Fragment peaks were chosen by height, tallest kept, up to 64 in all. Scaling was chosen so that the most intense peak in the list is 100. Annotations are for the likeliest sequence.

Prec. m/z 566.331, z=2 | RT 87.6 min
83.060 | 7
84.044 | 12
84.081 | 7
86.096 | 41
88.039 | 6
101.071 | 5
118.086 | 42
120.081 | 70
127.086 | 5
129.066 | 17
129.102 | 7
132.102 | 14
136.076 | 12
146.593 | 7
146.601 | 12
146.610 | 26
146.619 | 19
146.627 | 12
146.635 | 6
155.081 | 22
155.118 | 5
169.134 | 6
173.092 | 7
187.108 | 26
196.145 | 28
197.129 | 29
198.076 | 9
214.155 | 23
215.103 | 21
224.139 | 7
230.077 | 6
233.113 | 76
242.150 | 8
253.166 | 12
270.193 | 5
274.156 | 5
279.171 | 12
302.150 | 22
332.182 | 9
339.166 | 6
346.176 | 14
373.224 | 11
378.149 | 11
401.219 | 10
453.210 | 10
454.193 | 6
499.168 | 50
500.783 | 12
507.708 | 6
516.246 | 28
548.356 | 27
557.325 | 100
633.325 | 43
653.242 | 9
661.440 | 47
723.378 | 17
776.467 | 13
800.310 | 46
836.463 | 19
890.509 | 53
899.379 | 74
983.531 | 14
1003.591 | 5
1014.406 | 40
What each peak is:
* 132.102 = y1
* 279.171 = y2
* 548.356 = y4
* 661.440 = y5
* 776.467 = y6
* 890.509 = y7
* 1003.591 = y8
* 242.150 = b2
* 500.783 = b8^2
* 224.139 = b2-H2O
* 339.166 = b3-NH3
* 453.210 = b4-H2O
* 454.193 = b4-NH3
* 723.378 = b6-NH3
* 836.463 = b7-NH3
* 983.531 = b8-NH3
* 101.071 = a1
* 214.155 = a2
* 557.325 = prec-H2O^2
* 84.044 = imm. Q-NH3
* 86.096 = imm. L/I
* 88.039 = imm. D
* 120.081 = imm. F
Ranking:
- QINDIRIFL, 0.99
Calculated monoisotopic mass: 1130.6448 Da
Share of listed intensity explained: 40%
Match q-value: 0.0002
Source protein: Vam6/Vps39-like protein (VPS39, Q96JC1)
Protein's organism: Homo sapiens
Stretches of unproven order: R6-I7

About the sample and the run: The origin of the sample is Homo sapiens. Conditions of this sample: run type: fraction series; strain: SK-N-MC expressing HLA-A*02:01; material: cells; health: Ewing sarcoma; treatment: interferon gamma; dose: 100 IU/mL; time: 24 h; extract: HLA class I peptides (bb7.2 immunoprecipitation); fraction: 4. Protease treatment was omitted before the peptides were measured. Data were collected with HCD fragmentation on Orbitrap Fusion.